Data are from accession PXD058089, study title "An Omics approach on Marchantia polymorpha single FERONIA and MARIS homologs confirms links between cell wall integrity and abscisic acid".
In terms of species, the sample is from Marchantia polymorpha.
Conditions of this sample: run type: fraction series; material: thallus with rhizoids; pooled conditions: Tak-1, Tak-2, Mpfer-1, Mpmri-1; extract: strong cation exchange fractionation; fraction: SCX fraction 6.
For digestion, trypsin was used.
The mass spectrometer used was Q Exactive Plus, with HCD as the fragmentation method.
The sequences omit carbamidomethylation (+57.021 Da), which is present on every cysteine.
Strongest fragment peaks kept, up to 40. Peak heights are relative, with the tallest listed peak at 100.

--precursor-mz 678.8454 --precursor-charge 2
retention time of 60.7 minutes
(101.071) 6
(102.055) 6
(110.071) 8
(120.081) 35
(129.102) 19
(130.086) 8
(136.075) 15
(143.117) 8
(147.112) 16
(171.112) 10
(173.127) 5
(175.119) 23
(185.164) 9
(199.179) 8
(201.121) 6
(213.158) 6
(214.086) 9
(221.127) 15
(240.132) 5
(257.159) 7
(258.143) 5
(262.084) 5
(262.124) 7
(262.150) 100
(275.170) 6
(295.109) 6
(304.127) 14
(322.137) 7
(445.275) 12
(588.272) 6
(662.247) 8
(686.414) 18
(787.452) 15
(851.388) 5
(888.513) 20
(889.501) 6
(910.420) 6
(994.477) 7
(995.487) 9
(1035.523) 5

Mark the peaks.
y1 +K 147.112, y2 +Q 275.170, y4 +GI 445.275, y7 +GLA 686.414, y8 +T 787.452, y9 +T 888.513, b3 +SSF 322.137, y1-H2O 129.102, y1-NH3 130.086, y2-H2O 257.159, y2-NH3 258.143, b3-H2O 304.127, immonium Q 101.071, immonium F 120.081

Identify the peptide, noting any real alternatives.
SSFM(ox)TTGLAGIQK 99%

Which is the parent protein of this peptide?
DUF726 domain-containing protein (AXG93_2381s1060, A0A176VNF0), residues 715 to 727 (other genes whose proteins hold it: 1).

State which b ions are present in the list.
b3.

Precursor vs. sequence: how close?
Error in ppm: +0.5 (calculated m/z 678.8450).

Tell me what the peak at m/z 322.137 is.
Peak m/z 322.137 -> b3: the first 3 residues (SSF), charge 1+.